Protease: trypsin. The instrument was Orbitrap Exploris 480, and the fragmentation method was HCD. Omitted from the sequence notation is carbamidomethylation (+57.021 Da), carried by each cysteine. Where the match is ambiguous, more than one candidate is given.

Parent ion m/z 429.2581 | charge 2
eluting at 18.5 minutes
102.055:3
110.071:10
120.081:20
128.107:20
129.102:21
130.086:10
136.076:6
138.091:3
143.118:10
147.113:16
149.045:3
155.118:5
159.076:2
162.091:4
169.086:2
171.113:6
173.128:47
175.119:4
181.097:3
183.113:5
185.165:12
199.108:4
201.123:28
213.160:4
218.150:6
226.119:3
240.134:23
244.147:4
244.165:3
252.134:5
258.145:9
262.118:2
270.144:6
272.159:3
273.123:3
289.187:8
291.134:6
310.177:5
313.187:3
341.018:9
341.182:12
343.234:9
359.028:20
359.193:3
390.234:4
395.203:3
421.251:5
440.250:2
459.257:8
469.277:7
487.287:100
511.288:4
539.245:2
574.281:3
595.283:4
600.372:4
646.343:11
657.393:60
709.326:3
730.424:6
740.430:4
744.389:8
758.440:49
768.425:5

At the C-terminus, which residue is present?
Lysine (K)

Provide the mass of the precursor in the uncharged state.
856.502 Da, which is the difference m/z − 1.00728 multiplied by 2.

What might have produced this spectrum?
{"VTGIPTAAK": "high"}

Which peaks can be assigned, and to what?
129.102 [y1-H2O+], 130.086 [y1-NH3+], 143.118 [int GI-CO], 147.113 [y1+], 159.076 [int TG], 171.113 [int GI], 173.128 [a2+], 181.097 [int PT-H2O], 183.113 [b2-H2O+], 199.108 [int PT], 201.123 [b2+], 218.150 [y2+], 240.134 [b3-H2O+], 244.147 [y5++], 252.134 [int PTA-H2O], 258.145 [b3+], 270.144 [int PTA], 272.159 [y3-NH3+], 289.187 [y3+], 341.182 [int PTAA], 390.234 [y4+], 469.277 [y5-H2O+], 487.287 [y5+], 600.372 [y6+], 657.393 [y7+], 740.430 [y8-H2O+], 758.440 [y8+]